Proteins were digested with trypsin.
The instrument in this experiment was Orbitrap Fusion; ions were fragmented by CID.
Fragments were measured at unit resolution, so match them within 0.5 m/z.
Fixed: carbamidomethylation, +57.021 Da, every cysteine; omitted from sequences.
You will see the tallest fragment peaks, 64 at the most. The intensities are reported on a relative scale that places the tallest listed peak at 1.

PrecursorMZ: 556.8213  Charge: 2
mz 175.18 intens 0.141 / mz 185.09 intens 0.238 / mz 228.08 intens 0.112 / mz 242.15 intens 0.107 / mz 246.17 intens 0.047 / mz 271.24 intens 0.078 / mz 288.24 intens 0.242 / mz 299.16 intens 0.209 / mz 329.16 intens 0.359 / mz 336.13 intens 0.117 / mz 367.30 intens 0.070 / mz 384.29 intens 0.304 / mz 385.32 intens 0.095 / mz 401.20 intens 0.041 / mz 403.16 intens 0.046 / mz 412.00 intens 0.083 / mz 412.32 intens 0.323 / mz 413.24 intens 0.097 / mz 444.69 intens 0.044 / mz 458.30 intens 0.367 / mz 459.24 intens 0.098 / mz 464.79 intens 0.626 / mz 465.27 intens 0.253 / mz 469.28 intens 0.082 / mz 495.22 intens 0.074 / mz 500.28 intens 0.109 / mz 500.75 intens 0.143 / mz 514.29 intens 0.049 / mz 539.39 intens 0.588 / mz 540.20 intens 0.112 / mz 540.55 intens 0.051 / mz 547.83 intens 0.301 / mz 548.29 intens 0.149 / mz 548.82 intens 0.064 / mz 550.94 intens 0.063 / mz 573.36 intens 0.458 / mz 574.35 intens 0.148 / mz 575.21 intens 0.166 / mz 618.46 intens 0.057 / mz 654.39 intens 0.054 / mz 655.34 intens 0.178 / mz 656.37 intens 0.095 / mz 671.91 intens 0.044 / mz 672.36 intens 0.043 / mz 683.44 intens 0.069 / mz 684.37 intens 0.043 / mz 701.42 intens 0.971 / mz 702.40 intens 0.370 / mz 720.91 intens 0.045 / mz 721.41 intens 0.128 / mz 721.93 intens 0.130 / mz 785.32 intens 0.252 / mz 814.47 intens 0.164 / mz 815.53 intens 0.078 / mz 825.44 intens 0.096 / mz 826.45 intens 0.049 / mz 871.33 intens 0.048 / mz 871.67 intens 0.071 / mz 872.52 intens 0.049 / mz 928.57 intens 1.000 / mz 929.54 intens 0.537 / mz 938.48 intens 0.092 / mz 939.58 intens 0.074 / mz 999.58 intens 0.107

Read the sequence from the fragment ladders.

For the precursor at m/z 556.8213 in charge state 2+, the neutral mass is 1111.628 Da.

y ladder (C-terminus first), start = water + proton (19.018):
y1 175.18: +156.16 = R
y2 288.24: +113.06 = L/I
y3 401.20: +112.96 = L/I
y4 458.30: +57.10 = G
y5 573.36: +115.06 = D
y6 701.42: +128.06 = K/Q
y7 814.47: +113.05 = L/I
y 928.57: +114.10 = maybe N, or G + G
y 999.58: +71.01 = A
Subtract the last y ion from the whole peptide (MH+): 113.06 = L/I

b series | from N-terminus | start H+ (1.007):
b2 185.09: +184.08 = a gap that fits A + L/I, or P + S (order open)
b3 242.15: +57.06 = G
b4 299.16: +57.01 = G
b5 412.32: +113.16 = L/I
b7 655.34: +243.02 = a gap that fits D + K/Q, or E + N, or G + W, or R + S (order open)
b9 825.44: +170.10 = a gap that fits A + V, or G + L/I (order open)
b10 938.48: +113.04 = L/I
Whole peptide (MH+, less water) minus the last b ion: 156.14 = R

LAGGLQDGLIR, calculated mass 1111.635 Da, is the peptide that was matched. Caveat: nothing in these steps tells L from I or K from Q.

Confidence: 99%
Peak identities:
* 175.18 = y_1
* 288.24 = y_2
* 401.20 = y_3
* 458.30 = y_4
* 573.36 = y_5
* 701.42 = y_6
* 814.47 = y_7
* 928.57 = y_9
* 464.79 = y_9++
* 999.58 = y_10
* 500.28 = y_10++
* 185.09 = b_2
* 242.15 = b_3
* 299.16 = b_4
* 412.32 = b_5
* 655.34 = b_7
* 825.44 = b_9
* 938.48 = b_10
* 683.44 = y_6-H2O
* 384.29 = y_3-NH3 or a_5
* 547.83 = p-H2O++
* 413.24 = b_5 iso1
* 459.24 = y_4 iso1
* 574.35 = y_5 iso1
* 656.37 = b_7 iso1
* 702.40 = y_6 iso1
* 815.53 = y_7 iso1
* 826.45 = b_9 iso1
* 929.54 = y_9 iso1